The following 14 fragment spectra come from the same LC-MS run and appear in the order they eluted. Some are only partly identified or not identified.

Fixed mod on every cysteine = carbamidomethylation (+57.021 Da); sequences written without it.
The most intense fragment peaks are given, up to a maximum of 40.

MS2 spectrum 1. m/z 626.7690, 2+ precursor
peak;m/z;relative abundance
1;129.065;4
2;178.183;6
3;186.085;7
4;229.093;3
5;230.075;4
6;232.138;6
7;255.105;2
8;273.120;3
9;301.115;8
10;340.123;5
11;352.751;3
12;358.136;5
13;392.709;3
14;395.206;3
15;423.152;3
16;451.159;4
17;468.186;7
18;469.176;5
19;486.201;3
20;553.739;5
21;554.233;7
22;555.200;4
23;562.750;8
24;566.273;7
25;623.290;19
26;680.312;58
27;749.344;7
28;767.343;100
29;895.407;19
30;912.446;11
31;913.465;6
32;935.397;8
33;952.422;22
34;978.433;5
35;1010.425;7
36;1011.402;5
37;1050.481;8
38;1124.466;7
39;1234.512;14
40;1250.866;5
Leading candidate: DQGGSGGANYGNR [0.60]
Measured neutral mass: 1251.523 Da
Interpreted peaks: 623.290 y5, 895.407 y9, 952.422 y10, 301.115 b3, 358.136 b4, 935.397 y10-NH3, 340.123 b4-H2O, 273.120 a3

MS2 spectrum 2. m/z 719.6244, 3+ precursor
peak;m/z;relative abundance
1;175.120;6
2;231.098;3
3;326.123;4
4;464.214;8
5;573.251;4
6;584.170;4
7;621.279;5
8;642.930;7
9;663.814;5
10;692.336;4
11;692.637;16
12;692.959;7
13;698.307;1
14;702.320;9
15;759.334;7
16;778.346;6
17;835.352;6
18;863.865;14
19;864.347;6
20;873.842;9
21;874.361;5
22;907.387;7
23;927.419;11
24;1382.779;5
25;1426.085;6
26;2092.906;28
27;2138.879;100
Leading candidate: not identified
Measured neutral mass: 2155.851 Da

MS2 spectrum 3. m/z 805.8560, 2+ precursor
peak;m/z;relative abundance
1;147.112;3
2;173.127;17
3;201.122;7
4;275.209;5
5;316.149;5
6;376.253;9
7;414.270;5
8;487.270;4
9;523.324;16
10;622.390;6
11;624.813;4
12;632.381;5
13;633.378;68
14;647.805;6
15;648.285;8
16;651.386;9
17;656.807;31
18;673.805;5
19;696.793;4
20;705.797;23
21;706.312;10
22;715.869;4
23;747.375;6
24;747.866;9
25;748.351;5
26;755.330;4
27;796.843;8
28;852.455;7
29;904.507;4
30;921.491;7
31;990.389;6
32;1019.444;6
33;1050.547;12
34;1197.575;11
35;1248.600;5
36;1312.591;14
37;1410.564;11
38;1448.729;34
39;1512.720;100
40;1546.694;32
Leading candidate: unknown
Measured neutral mass: 1609.697 Da

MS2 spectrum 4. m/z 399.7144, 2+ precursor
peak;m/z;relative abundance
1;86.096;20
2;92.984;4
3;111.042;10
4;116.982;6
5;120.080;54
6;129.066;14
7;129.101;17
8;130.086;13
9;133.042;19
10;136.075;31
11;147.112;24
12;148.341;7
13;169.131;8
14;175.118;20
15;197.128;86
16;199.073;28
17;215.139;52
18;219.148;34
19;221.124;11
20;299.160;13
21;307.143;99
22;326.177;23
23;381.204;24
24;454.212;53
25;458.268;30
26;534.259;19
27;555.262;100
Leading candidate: unknown
Measured neutral mass: 797.414 Da

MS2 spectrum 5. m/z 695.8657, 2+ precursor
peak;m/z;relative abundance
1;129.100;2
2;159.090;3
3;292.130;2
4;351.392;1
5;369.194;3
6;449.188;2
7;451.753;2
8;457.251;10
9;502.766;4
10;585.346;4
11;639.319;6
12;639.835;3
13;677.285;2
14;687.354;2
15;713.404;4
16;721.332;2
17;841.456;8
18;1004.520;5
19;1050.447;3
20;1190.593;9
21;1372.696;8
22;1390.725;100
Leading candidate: no reliable match
Measured neutral mass: 1389.717 Da

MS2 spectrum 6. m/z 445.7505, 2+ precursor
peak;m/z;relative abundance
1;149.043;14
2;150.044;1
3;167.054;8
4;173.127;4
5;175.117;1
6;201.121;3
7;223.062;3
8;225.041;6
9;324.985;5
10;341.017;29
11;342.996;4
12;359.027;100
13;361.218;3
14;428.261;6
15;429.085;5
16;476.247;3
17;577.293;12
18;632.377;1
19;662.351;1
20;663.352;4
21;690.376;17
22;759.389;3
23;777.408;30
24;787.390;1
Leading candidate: none found
Measured neutral mass: 889.486 Da

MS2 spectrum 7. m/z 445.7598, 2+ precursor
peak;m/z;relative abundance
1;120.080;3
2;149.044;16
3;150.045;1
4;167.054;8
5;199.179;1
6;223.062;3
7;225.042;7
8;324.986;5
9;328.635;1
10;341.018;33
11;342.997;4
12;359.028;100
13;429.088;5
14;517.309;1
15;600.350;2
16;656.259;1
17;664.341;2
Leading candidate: LLM[+15.9949]LTQR [0.70]
Measured neutral mass: 889.505 Da
Interpreted peaks: 517.309 y4, 664.341 y5, 600.350 y5-CH4SO, 199.179 a2

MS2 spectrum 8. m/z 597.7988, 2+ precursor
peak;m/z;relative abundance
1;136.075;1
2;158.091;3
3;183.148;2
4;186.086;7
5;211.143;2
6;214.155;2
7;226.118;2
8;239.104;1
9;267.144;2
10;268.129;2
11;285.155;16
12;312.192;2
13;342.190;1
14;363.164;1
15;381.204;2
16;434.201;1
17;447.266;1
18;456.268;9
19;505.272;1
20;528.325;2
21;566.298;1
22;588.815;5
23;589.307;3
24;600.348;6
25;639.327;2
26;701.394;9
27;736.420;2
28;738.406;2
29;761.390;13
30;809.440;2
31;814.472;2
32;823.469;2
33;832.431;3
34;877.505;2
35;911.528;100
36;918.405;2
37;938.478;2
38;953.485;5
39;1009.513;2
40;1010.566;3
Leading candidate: YAQAPVFDAGR [0.30]
Measured neutral mass: 1193.583 Da
Interpreted peaks: 761.390 y7, 832.431 y8, 363.164 b3, 434.201 b4, 158.091 y1-NH3, 136.075 imm Y
Likely co-fragmented peptide: NAVPITPTLNR (2+, m/z 598.34): 186.086 b2, 285.155 b3, 701.394 y6, 814.472 y7, 911.528 y8

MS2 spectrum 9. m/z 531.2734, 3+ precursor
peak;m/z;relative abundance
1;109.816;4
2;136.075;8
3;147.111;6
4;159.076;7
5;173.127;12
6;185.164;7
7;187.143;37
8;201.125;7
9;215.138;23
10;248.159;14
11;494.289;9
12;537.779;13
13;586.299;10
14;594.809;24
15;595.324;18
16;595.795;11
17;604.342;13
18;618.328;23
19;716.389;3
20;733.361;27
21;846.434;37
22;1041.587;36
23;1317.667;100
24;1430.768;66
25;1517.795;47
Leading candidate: not identified
Measured neutral mass: 1590.798 Da

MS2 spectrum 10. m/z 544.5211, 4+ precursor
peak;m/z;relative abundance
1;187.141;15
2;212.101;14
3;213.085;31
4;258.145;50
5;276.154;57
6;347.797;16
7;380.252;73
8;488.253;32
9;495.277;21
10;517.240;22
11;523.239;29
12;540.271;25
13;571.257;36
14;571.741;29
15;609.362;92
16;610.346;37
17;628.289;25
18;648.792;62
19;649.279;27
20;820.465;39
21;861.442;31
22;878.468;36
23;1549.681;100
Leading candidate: not identified
Measured neutral mass: 2174.055 Da

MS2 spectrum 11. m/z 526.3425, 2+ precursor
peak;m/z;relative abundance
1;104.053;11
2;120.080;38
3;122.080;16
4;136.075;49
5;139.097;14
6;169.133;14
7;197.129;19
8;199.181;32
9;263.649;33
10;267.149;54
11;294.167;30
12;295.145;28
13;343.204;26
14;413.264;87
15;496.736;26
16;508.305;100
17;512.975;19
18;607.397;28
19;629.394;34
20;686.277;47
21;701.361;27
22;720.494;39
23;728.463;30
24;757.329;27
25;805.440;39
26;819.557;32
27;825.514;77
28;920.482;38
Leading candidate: no reliable match
Measured neutral mass: 1050.670 Da

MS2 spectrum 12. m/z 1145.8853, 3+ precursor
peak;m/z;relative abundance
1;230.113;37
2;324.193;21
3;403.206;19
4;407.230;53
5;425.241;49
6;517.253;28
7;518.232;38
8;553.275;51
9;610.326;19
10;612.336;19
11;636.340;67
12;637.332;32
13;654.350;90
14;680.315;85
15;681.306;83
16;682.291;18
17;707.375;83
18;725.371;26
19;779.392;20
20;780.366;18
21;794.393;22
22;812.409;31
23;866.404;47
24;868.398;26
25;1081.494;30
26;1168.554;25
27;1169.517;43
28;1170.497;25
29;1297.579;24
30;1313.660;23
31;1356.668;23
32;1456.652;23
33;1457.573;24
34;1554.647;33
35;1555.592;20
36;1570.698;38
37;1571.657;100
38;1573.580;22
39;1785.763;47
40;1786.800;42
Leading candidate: unidentified
Measured neutral mass: 3434.634 Da

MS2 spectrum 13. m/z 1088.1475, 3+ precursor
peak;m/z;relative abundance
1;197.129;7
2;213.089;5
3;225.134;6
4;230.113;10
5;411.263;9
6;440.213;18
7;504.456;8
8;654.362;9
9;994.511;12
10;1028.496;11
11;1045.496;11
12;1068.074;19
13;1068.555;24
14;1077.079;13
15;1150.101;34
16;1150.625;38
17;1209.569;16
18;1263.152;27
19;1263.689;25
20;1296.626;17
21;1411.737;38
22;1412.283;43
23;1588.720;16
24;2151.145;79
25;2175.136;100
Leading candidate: unknown
Measured neutral mass: 3261.421 Da

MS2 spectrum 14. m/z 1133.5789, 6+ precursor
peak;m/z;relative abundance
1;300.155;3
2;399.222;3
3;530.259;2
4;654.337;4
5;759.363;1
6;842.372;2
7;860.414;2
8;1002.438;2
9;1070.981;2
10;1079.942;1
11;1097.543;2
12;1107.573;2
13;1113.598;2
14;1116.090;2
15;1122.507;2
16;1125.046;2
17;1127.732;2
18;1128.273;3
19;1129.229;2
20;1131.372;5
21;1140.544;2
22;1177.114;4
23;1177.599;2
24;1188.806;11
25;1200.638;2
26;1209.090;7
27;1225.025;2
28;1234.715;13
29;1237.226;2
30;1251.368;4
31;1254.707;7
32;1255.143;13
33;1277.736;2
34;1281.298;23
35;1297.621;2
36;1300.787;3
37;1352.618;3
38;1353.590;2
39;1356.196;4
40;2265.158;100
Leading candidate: no reliable match
Measured neutral mass: 6795.430 Da

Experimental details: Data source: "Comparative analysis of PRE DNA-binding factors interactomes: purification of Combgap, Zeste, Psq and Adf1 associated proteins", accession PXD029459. Origin (species): Drosophila melanogaster. S2 nuclear extract immunoprecipitated with antibody-coupled protein A Sepharose, SDS elution, TCA precipitation, SDC reduction/alkylation, trypsin digestion, SDB-RPS StageTip cleanup; nanoLC C18 reverse phase, Orbitrap Fusion Lumos, DDA with HCD. Sample conditions: strain: S2 cells; material: nuclear extract; extract: immunoprecipitation eluate. The digestion used trypsin. Mass spectrometer: Orbitrap Fusion Lumos.